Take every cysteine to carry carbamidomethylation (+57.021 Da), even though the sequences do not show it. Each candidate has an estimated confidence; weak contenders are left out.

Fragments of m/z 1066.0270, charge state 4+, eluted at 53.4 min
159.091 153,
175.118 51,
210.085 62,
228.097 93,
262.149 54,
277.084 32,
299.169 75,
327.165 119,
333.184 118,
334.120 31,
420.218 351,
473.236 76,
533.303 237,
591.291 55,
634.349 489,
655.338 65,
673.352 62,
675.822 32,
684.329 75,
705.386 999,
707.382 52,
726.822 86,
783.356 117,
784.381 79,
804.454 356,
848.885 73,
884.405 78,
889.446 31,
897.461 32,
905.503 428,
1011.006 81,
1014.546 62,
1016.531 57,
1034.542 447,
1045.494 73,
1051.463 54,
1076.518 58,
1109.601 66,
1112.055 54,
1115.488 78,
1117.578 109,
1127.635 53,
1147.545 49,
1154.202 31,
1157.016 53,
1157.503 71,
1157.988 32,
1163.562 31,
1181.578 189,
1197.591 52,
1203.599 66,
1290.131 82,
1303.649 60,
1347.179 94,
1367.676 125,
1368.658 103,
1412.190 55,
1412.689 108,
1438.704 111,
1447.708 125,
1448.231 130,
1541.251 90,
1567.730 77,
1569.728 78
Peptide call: GTSVQSIELVLPPHANHHGNTFGGQIMAWM(+15.99)ETVATISASR
Probability: 0.99
Mods: oxidation on M30; Formula: C185H290N54O58S2; Theoretical neutral mass: 4260.0844 Da; Error: -1.3 ppm; Intensity explained: 80%; Bonds covered: 20 of 39; Protein: Acetyl-coenzyme A thioesterase (ACOT12, Q8WYK0); Species: Homo sapiens; Residues the ladder does not order: G1-Q5, S6-I7, E8-V10, P12-G23, G24-Q25
Fragment matches:
y7: 705.386
y6: 634.349
y10: 1034.542
y9: 905.503
y8: 804.454
y4: 420.218
y5: 533.303
y11: 1181.578
Imm-W: 159.091
b28++: 1447.708
y12: 1367.676
b4-H2O: 327.165
y3: 333.184
y13: 1438.704
y11-CH4SO: 1117.578
b27++ M+1: 1412.689
b3-H2O: 228.097
b25++: 1290.131
b8-H2O: 784.381
y14: 1569.728
y29++: 1567.730
b5: 473.236
internal GQI: 299.169
y12++: 684.329
y29+++: 1045.494
b11-H2O: 1109.601
b7-H2O: 655.338
b7: 673.352
b10: 1014.546
b30+++: 1076.518
y10-H2O: 1016.531
b27++: 1412.190
y11++: 591.291
y2: 262.149
b11: 1127.635
b23++: 1197.591
y1: 175.118
y12-NH3++: 675.822
b9-H2O: 897.461
internal M(+15.99)E: 277.084
internal WM(+15.99): 334.120
y11-H2O: 1163.562

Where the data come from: The material is from Homo sapiens. For digestion, trypsin was used. For these spectra the fragmentation method was HCD.